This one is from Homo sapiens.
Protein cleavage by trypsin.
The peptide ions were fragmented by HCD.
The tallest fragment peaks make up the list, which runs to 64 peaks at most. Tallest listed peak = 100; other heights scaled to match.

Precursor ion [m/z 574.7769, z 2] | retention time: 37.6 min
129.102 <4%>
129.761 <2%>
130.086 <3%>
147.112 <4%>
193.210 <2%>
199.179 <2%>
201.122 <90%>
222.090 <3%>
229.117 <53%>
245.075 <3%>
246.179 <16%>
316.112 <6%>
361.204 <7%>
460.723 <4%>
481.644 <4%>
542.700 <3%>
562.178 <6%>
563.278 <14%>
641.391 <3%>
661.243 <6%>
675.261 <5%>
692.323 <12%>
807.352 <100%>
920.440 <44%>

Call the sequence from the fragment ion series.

Converting the precursor at m/z 574.7769 (2+) to neutral mass gives 1147.539 Da.

y-ion series, C-terminus onward, starting at 19.018 (water plus a proton):
y1 147.112: +128.094 = K
y2 246.179: +99.067 = V
y3 361.204: +115.025 = D
y5 563.278: +202.074 = a mass that would fit A + M, or D + S
y6 692.323: +129.045 = E
y7 807.352: +115.029 = a gap consistent with D
y8 920.440: +113.088 = L/I
Gap between the last y ion and the whole peptide (MH+): 228.11 = a mass that would fit D + L/I, or E + V, or M + P

So far the sequence reads (228.11 Da)L(115.029 Da)E(202.074 Da)DVK, with masses in place of the unread parts. Each L may be isoleucine.

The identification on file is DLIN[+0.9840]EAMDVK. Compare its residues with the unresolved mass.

Gap 228.11 -> DL (228.111)
Gap 115.029 -> N[+0.9840] (115.027)
Gap 202.074 -> AM (202.078)
Total: 1147.543 Da calculated, 1147.539 Da from the precursor.

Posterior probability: 0.99
Peak assignments: 807.352 y7; 201.122 a2; 229.117 b2; 920.440 y8; 246.179 y2; 563.278 y5; 692.323 y6; 361.204 y3; 316.112 internal-N[+0.9840]EA; 147.112 y1; 129.102 y1-H2O; 460.723 y8^2; 245.075 internal-N[+0.9840]E; 130.086 y1-NH3